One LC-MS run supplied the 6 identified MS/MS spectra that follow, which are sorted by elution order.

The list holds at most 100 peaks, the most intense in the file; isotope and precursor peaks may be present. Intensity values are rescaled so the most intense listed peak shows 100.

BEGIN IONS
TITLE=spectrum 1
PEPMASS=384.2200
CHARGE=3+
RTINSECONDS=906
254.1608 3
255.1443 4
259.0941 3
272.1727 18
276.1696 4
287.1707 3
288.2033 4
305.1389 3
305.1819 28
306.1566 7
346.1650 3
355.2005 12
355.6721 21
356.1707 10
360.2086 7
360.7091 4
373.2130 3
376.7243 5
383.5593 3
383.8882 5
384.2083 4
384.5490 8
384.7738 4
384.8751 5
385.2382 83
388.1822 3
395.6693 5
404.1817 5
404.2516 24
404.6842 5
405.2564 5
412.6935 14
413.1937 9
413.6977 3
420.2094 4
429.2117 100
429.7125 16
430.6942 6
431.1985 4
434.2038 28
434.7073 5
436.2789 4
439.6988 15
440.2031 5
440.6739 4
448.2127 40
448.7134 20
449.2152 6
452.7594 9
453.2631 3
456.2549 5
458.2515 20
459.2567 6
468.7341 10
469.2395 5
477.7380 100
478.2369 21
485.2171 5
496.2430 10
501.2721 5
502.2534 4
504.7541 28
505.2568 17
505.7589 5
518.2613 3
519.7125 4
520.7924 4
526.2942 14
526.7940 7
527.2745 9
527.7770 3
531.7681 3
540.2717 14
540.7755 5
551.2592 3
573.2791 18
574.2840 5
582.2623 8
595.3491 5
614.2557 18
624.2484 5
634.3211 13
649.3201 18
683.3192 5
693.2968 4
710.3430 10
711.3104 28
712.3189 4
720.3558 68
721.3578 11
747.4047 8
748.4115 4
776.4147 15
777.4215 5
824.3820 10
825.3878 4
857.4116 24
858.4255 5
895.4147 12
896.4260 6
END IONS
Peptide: VFKGDSLVASK (90%)
Bond coverage: 6 of 10
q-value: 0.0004
Order taken from the database: G4-S6, A9-K11
What each peak is: y3-H2O 287.1707, y3 305.1819, y4 404.2516, y4 iso1 405.2564, y9(2+) 452.7594, y9(2+) iso1 453.2631, y10(2+) 526.2942, y10(2+) iso1 526.7940, b6 634.3211, b7 747.4047, b7 iso1 748.4115, y8 776.4147, y8 iso1 777.4215
Likely co-fragmented peptide: AAIANHDWPR, charge 3, m/z 384.20; its peaks: y2 272.1727, y3 458.2515, y4 573.2791, y5 710.3430, y6 824.3820, y7 895.4147

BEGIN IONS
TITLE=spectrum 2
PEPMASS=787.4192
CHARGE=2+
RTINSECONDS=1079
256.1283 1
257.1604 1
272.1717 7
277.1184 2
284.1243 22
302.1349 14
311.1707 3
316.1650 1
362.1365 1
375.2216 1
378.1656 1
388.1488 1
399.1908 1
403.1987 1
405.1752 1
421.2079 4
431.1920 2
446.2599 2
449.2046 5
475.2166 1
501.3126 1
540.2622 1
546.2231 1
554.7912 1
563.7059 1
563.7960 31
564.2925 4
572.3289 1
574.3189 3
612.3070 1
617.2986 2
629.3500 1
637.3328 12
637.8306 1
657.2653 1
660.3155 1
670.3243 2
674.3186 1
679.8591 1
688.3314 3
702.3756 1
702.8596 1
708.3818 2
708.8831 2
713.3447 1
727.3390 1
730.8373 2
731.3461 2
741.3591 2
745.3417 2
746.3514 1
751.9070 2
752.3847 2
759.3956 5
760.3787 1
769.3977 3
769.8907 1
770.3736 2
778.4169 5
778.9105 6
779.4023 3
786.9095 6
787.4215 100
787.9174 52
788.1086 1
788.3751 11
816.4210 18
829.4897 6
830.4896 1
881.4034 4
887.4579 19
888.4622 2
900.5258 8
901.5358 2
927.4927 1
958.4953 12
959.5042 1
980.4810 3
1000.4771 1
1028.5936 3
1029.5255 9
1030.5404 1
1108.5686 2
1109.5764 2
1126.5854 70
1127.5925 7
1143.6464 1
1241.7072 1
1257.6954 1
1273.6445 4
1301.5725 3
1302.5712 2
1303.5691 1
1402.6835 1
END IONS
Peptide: ASGTNDKAGSALNLVR (90%)
Bond coverage: 8 of 15
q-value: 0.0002
Order taken from the database: G3-T4, G9-L12, N13-R16
What each peak is: y2-NH3 257.1604, b5 431.1920, y4 501.3126, b6 546.2231, y11(2+) 572.3289, y12(2+) 629.3500, b7 674.3186, y14(2+) 708.3818, y14(2+) iso1 708.8831, b8-H2O 727.3390, b8 745.3417, b8 iso1 746.3514, y15(2+) 751.9070, parent-H2O(2+) 778.4169, parent-NH3(2+) 778.9105, parent(2+) 787.4215, parent(2+) iso1 787.9174, y8 829.4897, y8 iso1 830.4896, y9 900.5258, y9 iso1 901.5358, y11 1143.6464, y12 1257.6954
Likely co-fragmented peptide: ATEFPAAAGGQGAAEVK, charge 2, m/z 787.89; its peaks: b3 302.1349, y3 375.2216, y4 446.2599, b4 449.2046, y6 574.3189, b7 688.3314, y7 702.3756, y8 759.3956, y9 816.4210, y10 887.4579, y11 958.4953, y13 1126.5854

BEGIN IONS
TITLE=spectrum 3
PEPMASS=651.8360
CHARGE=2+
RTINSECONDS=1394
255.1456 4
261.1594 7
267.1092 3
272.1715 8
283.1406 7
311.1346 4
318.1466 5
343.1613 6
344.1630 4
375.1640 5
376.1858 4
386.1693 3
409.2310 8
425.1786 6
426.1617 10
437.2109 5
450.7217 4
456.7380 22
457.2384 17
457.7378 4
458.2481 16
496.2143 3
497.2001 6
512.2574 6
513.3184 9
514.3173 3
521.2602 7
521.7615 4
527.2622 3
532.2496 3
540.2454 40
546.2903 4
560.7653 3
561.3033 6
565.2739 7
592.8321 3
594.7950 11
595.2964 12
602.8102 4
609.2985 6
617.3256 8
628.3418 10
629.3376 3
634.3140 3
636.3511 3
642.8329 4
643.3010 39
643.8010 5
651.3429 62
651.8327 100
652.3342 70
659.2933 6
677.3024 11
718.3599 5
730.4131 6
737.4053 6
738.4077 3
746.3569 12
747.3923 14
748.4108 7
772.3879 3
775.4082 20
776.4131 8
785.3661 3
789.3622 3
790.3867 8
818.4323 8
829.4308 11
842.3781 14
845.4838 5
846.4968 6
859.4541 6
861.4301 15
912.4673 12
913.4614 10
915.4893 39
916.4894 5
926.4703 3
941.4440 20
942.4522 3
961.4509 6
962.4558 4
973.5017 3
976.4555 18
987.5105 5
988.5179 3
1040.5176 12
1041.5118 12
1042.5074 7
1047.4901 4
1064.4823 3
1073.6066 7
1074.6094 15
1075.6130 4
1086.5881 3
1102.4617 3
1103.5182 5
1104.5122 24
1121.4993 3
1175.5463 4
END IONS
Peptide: IFEHFDQLPR picked at isotope +1 (90%)
Bond coverage: 7 of 9
Order taken from the database: Q7-L8, P9-R10
What each peak is: y2-NH3 255.1456, b2 261.1594, y2 272.1715, y7(2+) 456.7380, y7(2+) iso1 457.2384, y7(2+) iso2 457.7378, y8-H2O(2+) 512.2574, y4 513.3184, y4 iso1 514.3173, y8(2+) 521.2602, y8(2+) iso1 521.7615, b4 527.2622, y9(2+) 594.7950, y9(2+) iso1 595.2964, y5 628.3418, y6 775.4082, y6 iso1 776.4131, b6 789.3622, y7 912.4673, y8 1041.5118, y8 iso1 1042.5074
Likely co-fragmented peptide: NALHGYEGVVPASVTVGER, charge 3, m/z 652.34; its peaks: y5 561.3033, y8 818.4323, b8 842.3781, y9 915.4893, b9 941.4440, b10 1040.5176

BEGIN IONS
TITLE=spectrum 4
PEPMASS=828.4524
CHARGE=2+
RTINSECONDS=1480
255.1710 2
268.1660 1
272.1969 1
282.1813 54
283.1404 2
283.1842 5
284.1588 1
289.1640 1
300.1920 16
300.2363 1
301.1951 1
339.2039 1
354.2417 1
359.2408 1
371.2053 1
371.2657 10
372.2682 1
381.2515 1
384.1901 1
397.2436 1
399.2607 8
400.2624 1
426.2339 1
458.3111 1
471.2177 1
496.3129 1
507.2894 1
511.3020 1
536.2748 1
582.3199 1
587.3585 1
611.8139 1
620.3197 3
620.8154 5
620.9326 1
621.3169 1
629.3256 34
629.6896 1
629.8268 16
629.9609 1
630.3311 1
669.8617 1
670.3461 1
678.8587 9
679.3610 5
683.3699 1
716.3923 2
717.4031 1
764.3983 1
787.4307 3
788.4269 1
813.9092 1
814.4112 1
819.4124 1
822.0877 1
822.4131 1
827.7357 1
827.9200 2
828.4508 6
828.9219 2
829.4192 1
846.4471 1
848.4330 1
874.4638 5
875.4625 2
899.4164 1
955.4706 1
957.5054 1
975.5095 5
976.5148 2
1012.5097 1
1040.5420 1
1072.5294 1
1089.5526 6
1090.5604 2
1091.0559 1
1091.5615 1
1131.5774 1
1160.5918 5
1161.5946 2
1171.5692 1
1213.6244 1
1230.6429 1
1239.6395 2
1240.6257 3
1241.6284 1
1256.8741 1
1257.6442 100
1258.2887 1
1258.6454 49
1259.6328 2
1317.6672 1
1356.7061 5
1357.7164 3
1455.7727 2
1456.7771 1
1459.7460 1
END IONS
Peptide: VTVVPANTSAEEVLAR (99%)
Bond coverage: 11 of 15
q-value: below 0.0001
Order taken from the database: V1-T2, L14-R16
What each peak is: int VPA 268.1660, a3 272.1969, b3-H2O 282.1813, int PAN 283.1404, b3-H2O iso1 283.1842, b3 300.1920, b3 iso1 301.1951, y3 359.2408, a4 371.2657, a4 iso1 372.2682, b4-H2O 381.2515, int PANT 384.1901, int TVVP 397.2436, b4 399.2607, b4 iso1 400.2624, y4 458.3111, int PANTS 471.2177, b5 496.3129, y10-H2O(2+) 536.2748, y12-H2O(2+) 620.3197, y12-NH3(2+) 620.8154, y12-NH3(2+) iso1 621.3169, y12(2+) 629.3256, y12(2+) iso1 629.8268, y12(2+) iso2 630.3311, y13-NH3(2+) 670.3461, y13(2+) 678.8587, y13(2+) iso1 679.3610, y6 716.3923, y7 787.4307, y7 iso1 788.4269, parent(2+) 828.4508, y8 874.4638, y8 iso1 875.4625, y9-H2O 957.5054, y9 975.5095, y9 iso1 976.5148, y10-NH3 1072.5294, y10 1089.5526, y10 iso1 1090.5604, y10 iso2 1091.5615, y11 1160.5918, y11 iso1 1161.5946, y12-H2O 1239.6395, y12-NH3 1240.6257, y12-NH3 iso1 1241.6284, y12 1257.6442, y12 iso1 1258.6454, y13 1356.7061, y13 iso1 1357.7164, y14 1455.7727, y14 iso1 1456.7771

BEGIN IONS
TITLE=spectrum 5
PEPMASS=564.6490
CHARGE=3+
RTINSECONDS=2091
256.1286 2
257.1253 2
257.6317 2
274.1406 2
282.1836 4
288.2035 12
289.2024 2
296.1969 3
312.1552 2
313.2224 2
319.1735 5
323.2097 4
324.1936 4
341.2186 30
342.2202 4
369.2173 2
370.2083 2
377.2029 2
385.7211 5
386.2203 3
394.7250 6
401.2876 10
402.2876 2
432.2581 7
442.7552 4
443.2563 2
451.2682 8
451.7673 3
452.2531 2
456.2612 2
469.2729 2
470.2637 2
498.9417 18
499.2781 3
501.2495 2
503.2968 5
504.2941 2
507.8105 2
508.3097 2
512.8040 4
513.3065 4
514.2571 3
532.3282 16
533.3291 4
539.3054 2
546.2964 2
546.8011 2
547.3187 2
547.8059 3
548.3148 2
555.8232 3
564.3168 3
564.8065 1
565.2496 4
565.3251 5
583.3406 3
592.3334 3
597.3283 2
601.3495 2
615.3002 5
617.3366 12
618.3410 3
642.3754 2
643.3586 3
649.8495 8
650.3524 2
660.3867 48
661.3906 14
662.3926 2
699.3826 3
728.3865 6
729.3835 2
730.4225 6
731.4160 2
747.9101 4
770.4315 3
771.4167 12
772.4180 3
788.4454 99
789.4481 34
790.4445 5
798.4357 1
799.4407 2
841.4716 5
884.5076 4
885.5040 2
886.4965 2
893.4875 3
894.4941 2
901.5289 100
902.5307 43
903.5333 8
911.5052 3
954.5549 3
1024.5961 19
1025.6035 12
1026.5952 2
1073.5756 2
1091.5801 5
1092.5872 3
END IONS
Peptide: TLTATLPTYLNALSGR (90%)
Bond coverage: 7 of 15
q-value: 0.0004
Order taken from the database: T1-L6, P7-T8, S14-R16
What each peak is: y3 319.1735, b4-H2O 369.2173, y4 432.2581, b5-H2O 470.2637, y5 503.2968, y10(2+) 546.2964, y10(2+) iso1 546.8011, b6-H2O 583.3406, b6 601.3495, y6 617.3366, y6 iso1 618.3410, y7 730.4225, y8 893.4875, y8 iso1 894.4941, y10-H2O 1073.5756, y10 1091.5801, y10 iso1 1092.5872
Likely co-fragmented peptide: LSPVDASALLLTHMAR, charge 3, m/z 565.65; its peaks: y4 514.2571, y5 615.3002, y6 728.3865, y7 841.4716, y8 954.5549

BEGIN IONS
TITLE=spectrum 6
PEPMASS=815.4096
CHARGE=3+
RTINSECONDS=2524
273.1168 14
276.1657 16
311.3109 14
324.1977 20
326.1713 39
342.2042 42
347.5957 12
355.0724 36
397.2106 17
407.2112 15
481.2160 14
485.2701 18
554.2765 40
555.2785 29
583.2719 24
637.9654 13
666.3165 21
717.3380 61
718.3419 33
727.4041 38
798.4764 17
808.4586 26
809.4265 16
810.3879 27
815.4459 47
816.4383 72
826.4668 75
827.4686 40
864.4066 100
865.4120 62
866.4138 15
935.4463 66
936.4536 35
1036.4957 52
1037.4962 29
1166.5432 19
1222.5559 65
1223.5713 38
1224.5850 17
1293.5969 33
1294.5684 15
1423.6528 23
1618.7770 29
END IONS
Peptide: ELVLGSQVPVEAGETAFYFMTR (99%)
Bond coverage: 13 of 21
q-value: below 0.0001
Order taken from the database: E1-V3, L4-Q7, P9-E11, T21-R22
What each peak is: y2 276.1657, b3-H2O 324.1977, int PVE 326.1713, b3 342.2042, int PVEA 397.2106, y3 407.2112, y4 554.2765, y4 iso1 555.2785, y9(2+) 583.2719, y5 717.3380, y5 iso1 718.3419, b7 727.4041, a8 798.4764, b8-H2O 808.4586, b8 826.4668, b8 iso1 827.4686, y6 864.4066, y6 iso1 865.4120, y6 iso2 866.4138, y7 935.4463, y7 iso1 936.4536, y8 1036.4957, y8 iso1 1037.4962, y10 1222.5559, y11 1293.5969, y14 1618.7770

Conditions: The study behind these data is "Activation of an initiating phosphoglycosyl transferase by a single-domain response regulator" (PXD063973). The sample under study is from Myxococcus xanthus DK 1622. enzyme=trypsin. Mass spectrometer: Orbitrap Exploris 480. Fragmentation method: HCD.